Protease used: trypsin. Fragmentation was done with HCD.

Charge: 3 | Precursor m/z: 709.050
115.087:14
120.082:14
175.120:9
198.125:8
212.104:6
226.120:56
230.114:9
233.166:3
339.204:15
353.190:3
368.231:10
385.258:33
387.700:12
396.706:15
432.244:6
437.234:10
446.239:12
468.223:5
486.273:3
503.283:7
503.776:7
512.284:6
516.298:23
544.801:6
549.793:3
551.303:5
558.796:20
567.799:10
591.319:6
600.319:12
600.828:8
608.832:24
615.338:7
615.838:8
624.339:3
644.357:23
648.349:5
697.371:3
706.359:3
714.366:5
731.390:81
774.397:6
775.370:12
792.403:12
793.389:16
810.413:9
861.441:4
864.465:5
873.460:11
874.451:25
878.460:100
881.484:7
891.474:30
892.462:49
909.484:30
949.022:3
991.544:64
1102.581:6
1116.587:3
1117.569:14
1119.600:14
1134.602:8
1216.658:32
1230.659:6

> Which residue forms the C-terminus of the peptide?
Arginine, R.

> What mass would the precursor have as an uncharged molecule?
Applying (m/z − 1.00728) × 3 yields 2124.128 Da.

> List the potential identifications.
QTLVSHGSVPQLFSQMPIR (0.99)

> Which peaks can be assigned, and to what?
y7 = 878.46, y6 = 731.39, y8 = 991.54, internal PQ = 226.12, b9-NH3 = 892.46, y3 = 385.26, y10 = 1216.66, b9-H2O = 891.47, b9 = 909.48, y10^2 = 608.83, y4 = 516.30, y5 = 644.36, b11-H2O^2 = 558.80, b8-NH3 = 793.39, internal PQL = 339.20, b8-H2O^2 = 396.71, y9 = 1119.60, b11-NH3 = 1117.57, imm F = 120.08, y10-NH3^2 = 600.32, b9-H2O^2 = 446.24, b8-H2O = 792.40, y3-NH3 = 368.23, b11^2 = 567.80, b8 = 810.41, b2 = 230.11, y1 = 175.12, b11 = 1134.60, internal PQ-CO = 198.13, b12-H2O^2+i = 615.84, b12-H2O^2 = 615.34, b10^2 = 503.78, a9 = 881.48, y9-NH3 = 1102.58, b12-NH3 = 1230.66, b2-H2O = 212.10, y6-NH3 = 714.37, y9-H2O^2 = 551.30, b6-H2O = 648.35, y7-NH3 = 861.44, b7-H2O^2 = 353.19, b12^2 = 624.34, b11-H2O = 1116.59, internal PQLF = 486.27, b7-NH3 = 706.36

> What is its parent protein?
DNA polymerase eta (POLH, Q9Y253), residues 235 to 253.

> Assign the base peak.
The ion y7 accounts for m/z 878.460: the last 7 residues (FSQMPIR), charge 1+.

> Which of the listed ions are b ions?
b2, b8, b9, b10, b11 and b12.

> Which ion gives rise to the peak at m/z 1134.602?
Ion b11 is the peak at m/z 1134.602: the first 11 residues (QTLVSHGSVPQ), charge 1+.